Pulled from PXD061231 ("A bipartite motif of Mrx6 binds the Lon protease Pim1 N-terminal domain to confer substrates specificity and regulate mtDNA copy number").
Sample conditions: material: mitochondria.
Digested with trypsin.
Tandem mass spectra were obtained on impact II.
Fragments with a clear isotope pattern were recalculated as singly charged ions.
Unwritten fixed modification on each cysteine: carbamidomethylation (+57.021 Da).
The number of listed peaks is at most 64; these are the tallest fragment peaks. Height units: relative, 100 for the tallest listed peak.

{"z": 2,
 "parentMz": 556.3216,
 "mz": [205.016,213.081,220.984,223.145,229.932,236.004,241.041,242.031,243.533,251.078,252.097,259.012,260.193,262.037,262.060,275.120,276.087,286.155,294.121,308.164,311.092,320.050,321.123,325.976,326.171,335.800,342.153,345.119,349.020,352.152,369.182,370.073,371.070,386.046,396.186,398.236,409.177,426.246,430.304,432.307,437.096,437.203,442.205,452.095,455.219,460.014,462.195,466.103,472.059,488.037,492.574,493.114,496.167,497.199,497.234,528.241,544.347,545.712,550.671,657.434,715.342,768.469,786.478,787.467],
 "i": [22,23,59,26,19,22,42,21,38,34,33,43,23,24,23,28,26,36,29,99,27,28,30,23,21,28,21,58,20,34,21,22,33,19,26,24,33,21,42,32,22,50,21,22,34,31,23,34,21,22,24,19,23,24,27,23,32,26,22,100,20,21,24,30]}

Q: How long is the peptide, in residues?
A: 10 residues.

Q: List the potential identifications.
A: [-17.0265]-QLTEINGLLK (very high)

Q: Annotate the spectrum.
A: 260.193: y_2+; 430.304: y_4+; 544.347: y_5+; 657.434: y_6+; 786.478: y_7+; 326.171: b_3+; 455.219: b_4+; 768.469: y_7-H2O+; 308.164: b_3-H2O+; 437.203: b_4-H2O+

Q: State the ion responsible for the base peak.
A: Peak m/z 657.434 -> y_6+: the last 6 residues (INGLLK), charge 1+.

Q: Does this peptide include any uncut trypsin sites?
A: No, none.

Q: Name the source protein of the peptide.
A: Uncharacterized protein YKL187C (YKL187C, P34231), residues 141 to 150.

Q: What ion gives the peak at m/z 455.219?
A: The annotation at m/z 455.219 is b_4+, which stands for the first 4 residues (QLTE), charge 1+.